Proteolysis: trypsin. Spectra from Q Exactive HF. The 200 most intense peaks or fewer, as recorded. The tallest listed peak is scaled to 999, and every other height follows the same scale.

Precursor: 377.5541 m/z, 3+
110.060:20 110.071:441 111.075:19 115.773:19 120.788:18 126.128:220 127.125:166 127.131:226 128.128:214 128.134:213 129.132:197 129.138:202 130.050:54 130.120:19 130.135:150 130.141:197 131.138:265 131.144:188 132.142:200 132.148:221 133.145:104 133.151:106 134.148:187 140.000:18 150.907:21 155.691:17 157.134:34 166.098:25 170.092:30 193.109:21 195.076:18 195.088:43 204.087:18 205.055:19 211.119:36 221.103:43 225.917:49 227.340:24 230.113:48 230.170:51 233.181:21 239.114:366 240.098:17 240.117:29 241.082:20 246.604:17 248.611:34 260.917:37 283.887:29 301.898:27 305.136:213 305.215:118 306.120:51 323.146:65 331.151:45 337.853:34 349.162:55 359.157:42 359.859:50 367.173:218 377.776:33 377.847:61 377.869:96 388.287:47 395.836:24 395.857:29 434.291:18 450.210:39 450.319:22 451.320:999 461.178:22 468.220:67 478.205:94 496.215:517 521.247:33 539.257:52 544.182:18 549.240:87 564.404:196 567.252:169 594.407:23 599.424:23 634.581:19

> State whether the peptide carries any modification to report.
Yes. Reportable: a TMTpro tag on K7.

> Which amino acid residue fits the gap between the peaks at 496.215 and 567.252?
The residue matching the gap of 71.037 is alanine (A), residue mass 71.037.

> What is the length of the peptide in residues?
7 residues in total.

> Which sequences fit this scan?
* HTQEALK[+304.2071] (98%)

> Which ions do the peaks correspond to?
y1 451.320, y2 564.404, b2 239.114, b3 367.173, b4 496.215, b4^2+ 248.611, b5 567.252, y1-NH3 434.291, b2-H2O 221.103, b3-H2O 349.162, b4-H2O 478.205, b4-NH3^2+ 240.098, b5-H2O 549.240, a2 211.119, a4 468.220, a5 539.257, int(TQ) 230.113, int(TQE) 359.157, imm H 110.071, intact tag 305.215, reporter 126.128, reporter 127.125, reporter 127.131, reporter 128.128, reporter 128.134, reporter 129.132, reporter 129.138, reporter 130.135, reporter 130.141, reporter 131.138, reporter 131.144, reporter 132.142, reporter 132.148, reporter 133.145, reporter 133.151, reporter 134.148, imm H M+1 111.075, b2 M+1 240.117

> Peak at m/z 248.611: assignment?
Ion: b4^2+. m/z: 248.611. Corresponds to the first 4 residues (HTQE), charge 2+.

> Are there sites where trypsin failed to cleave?
None present.

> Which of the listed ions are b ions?
b2, b3, b4 and b5.

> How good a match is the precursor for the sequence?
Calculation gives m/z 377.5545, hence an error of -1.0 ppm.